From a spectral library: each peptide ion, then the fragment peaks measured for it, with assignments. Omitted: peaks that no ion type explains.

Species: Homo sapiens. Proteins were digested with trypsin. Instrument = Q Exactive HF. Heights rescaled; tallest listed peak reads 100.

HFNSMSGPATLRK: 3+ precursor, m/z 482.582
147.113	12	y1
169.097	12	internal PA
257.138	20	a2
285.134	97	b2
343.639	12	b6-H2O 2+
381.166	54	b3-H2O
399.178	17	b3
416.297	13	y3
468.198	53	b4-H2O
486.209	81	b4
517.346	100	y4
588.379	100	y5
685.433	66	y6
742.453	41	y7
761.302	23	b7
829.489	69	y8
Estimated confidence: 99%